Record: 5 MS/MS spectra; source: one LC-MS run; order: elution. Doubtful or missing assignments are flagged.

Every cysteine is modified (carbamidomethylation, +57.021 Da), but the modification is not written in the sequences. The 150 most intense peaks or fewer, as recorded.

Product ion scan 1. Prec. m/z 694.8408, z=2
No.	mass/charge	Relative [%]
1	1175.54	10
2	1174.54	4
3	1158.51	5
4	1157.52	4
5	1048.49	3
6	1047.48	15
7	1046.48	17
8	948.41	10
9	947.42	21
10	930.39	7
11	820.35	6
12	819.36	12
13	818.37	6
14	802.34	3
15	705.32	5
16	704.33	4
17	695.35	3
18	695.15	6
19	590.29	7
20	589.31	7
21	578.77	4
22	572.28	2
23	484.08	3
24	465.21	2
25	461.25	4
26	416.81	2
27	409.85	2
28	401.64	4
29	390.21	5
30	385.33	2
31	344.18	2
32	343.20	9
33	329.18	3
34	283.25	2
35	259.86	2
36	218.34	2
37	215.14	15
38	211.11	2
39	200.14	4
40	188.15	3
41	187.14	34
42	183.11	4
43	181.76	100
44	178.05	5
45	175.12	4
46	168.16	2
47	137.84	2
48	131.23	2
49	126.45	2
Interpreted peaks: y1 = 175.12, y3 = 390.21, y4 = 461.25, y5 = 589.31, y6 = 704.33, y7 = 819.36, y8 = 947.42, y9 = 1046.48, y10 = 1174.54, b2 = 215.14, b3 = 343.20, y5-NH3 = 572.28, y8-NH3 = 930.39, y8-H2O^2 = 465.21, y10-NH3 = 1157.52, y10-H2O^2 = 578.77, a2 = 187.14, a2 isotope = 188.15, y9 isotope = 1047.48, y9 2nd isotope = 1048.49
Top candidate: TLQVQN[Deamidated]DQASQR [moderate]; else TLQVQNDQ[Deamidated]ASQR [very low]; else TLQVQ[Deamidated]NDQASQR [very low]
The fragments leave the site open.

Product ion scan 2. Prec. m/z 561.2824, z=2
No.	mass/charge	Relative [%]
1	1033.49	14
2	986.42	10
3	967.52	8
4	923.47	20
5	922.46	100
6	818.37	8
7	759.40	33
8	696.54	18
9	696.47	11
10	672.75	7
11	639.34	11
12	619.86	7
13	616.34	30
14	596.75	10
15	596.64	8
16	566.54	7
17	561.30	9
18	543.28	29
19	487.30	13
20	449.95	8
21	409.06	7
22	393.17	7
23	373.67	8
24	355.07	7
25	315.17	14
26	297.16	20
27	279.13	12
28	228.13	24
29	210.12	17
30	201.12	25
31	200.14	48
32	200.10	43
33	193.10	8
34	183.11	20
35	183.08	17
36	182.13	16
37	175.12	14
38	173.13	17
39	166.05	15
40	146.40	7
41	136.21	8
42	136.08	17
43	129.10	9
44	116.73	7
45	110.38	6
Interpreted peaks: y1 = 175.12, y5 = 616.34, y6 = 759.40, y7 = 922.46, b2 = 200.10, y8-NH3 = 1033.49, b2-NH3 = 183.08, immonium Y = 136.08, y7 isotope = 923.47
Top candidate: AQYE[Methyl]E[Methyl]IANR [high]

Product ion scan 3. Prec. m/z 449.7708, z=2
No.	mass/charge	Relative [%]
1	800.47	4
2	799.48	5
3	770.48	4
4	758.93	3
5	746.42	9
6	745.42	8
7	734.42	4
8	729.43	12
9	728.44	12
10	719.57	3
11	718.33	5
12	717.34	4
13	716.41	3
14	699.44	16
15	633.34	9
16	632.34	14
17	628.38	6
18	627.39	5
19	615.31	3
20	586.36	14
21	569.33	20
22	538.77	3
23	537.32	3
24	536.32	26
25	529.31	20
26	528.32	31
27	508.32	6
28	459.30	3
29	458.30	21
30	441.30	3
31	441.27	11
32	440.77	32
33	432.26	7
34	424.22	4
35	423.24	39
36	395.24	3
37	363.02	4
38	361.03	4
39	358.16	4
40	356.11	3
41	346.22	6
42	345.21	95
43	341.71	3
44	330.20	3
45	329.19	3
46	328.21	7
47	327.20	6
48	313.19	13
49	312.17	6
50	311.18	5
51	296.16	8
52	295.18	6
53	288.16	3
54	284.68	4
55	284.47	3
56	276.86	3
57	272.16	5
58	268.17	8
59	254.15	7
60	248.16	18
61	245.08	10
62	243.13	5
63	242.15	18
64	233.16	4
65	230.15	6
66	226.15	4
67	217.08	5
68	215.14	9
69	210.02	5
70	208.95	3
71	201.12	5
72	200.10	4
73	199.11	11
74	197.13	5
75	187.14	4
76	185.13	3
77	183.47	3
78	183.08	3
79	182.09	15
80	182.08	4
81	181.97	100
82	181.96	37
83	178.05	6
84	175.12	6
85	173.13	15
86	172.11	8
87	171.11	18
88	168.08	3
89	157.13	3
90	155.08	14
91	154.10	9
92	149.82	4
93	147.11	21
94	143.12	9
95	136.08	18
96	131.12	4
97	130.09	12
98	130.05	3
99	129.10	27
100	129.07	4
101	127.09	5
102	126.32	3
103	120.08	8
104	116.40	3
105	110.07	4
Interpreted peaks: y1 = 147.11, y2 = 248.16, y3 = 345.21, y4 = 458.30, y5 = 586.36, y6 = 699.44, y7 = 770.48, b2 = 200.10, b3 = 313.19, y1-H2O = 129.10, y1-NH3 = 130.09, y2-H2O = 230.15, y3-H2O = 327.20, y5-NH3 = 569.33, y5-H2O^2 = 284.68, y6-NH3^2 = 341.71, b2-H2O = 182.09, b2-NH3 = 183.08, b3-H2O = 295.18, b3-NH3 = 296.16, b4-H2O = 423.24, b4-NH3 = 424.22, b5-H2O = 536.32, b7-H2O = 734.42, a2 = 172.11, precursor-H2O^2 = 440.77, y3 isotope = 346.22, precursor-H2O^2 isotope = 441.27, y4 isotope = 459.30, b5-H2O isotope = 537.32
Top candidate: QALQIPTK [very high]

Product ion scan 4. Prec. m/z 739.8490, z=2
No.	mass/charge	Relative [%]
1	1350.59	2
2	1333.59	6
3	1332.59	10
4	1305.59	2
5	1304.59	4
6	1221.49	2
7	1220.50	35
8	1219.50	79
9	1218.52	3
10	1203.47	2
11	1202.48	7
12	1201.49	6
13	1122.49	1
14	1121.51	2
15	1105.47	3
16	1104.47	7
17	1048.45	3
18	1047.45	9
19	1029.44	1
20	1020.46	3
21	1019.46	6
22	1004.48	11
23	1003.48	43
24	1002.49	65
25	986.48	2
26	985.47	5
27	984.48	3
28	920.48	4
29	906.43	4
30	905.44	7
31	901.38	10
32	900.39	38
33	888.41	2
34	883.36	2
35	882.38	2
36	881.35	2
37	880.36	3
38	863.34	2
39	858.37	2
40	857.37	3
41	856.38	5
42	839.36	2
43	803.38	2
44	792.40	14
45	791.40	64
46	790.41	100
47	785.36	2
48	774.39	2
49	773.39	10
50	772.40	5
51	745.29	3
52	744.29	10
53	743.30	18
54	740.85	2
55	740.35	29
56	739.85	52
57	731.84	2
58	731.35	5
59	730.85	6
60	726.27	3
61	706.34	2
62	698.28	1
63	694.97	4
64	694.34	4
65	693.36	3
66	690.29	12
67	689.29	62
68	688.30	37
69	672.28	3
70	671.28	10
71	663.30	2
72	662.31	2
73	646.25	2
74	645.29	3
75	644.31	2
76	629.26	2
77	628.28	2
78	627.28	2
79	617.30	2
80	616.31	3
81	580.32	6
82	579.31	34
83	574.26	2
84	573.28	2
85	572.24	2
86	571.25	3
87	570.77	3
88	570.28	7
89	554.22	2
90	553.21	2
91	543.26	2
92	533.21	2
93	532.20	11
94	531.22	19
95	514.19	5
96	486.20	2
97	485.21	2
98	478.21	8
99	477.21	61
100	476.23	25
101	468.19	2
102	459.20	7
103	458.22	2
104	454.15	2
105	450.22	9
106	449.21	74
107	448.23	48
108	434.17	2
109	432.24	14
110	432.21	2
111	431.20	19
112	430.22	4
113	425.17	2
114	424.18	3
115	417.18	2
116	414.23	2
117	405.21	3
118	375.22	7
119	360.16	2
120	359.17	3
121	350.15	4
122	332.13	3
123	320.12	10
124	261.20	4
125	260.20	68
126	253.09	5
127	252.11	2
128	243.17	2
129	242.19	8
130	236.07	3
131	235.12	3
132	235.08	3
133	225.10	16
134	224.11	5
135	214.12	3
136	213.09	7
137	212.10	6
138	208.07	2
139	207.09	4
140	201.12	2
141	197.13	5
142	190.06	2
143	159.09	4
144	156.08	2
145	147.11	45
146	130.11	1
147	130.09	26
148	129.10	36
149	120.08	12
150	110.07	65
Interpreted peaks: y1 = 147.11, y2 = 260.20, y3 = 375.22, y4 = 432.24, y5 = 579.31, b7 = 900.39, b8 = 1047.45, b9 = 1104.47, b10 = 1219.50, b11 = 1332.59, y1-H2O = 129.10, y1-NH3 = 130.09, y2-H2O = 242.19, y2-NH3 = 243.17, y4-H2O = 414.23, b7-H2O = 882.38, b7-NH3 = 883.36, b8-H2O = 1029.44, b10-H2O = 1201.49, b10-NH3 = 1202.48, a8 = 1019.46, a11 = 1304.59, precursor-H2O^2 = 730.85, precursor^2 = 739.85, int(FGD) = 320.12, immonium H = 110.07, immonium F = 120.08, y1-H2O isotope = 130.11, y2 isotope = 261.20, y5 isotope = 580.32, precursor-H2O^2 isotope = 731.35, precursor^2 isotope = 740.35, precursor^2 2nd isotope = 740.85, b7 isotope = 901.38, a8 isotope = 1020.46, b8 isotope = 1048.45, b9 isotope = 1105.47, b10-NH3 isotope = 1203.47, b10 isotope = 1220.50, a11 isotope = 1305.59, b11 isotope = 1333.59
Top candidate: NYENEIHFGDIK [moderate]

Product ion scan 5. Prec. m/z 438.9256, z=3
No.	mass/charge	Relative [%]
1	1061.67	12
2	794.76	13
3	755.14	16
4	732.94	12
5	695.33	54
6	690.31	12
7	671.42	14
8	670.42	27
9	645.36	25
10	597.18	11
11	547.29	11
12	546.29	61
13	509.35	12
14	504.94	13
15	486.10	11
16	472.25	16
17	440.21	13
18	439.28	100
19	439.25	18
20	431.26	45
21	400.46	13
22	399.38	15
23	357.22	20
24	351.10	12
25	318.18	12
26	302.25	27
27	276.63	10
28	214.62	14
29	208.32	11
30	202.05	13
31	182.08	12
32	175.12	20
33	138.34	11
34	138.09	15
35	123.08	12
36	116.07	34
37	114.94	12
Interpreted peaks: y1 = 175.12, y2 = 318.18, y3 = 431.26, y4 = 546.29, y5 = 645.36, b6 = 670.42, b5-H2O = 509.35, y4 isotope = 547.29, b6 isotope = 671.42
Top candidate: KLAITE[Methyl]VDLE[Methyl]R [high]

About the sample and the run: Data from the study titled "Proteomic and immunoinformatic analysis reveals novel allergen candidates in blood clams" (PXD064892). Proteomic and immunoinformatic screening of two blood clam species (Anadara broughtonii and Tegillarca granosa) for novel allergen candidates. Clam proteins were separated on 2D gels, IgE-reactive spots detected with sera from shrimp-sensitized individuals were excised and identified by LC-MS/MS, and whole extracts were profiled in solution. Proteins were proteolysed with trypsin. The instrument was Orbitrap Exploris 240.